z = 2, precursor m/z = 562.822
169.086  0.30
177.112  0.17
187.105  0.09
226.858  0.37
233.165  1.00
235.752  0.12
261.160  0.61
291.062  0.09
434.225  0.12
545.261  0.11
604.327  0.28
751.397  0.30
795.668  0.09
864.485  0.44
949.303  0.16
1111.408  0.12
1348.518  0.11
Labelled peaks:
y4 434.23
y6 +GL 604.33
y7 +F 751.40
y8 +L 864.49
b2 +FL 261.16
a2 233.17
Candidate: FLLFGLTGEK - 90%
Molecular formula: C55H85N11O14
Share of listed intensity explained: 61%
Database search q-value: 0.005
Measured neutral mass: 1123.629 Da
Order not fixed by the main ion series: F1-L2, G5-L6, T7-K10

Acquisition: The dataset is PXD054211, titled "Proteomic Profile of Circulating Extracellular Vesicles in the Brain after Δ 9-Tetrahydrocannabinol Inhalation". Species: Rattus norvegicus. Conditions of this sample: strain: Wistar; material: cerebrospinal fluid extracellular vesicles; extract: size-exclusion EV isolation, RIPA lysis, tryptic digest. The protease here was trypsin. Instrument: Q Exactive HF-X.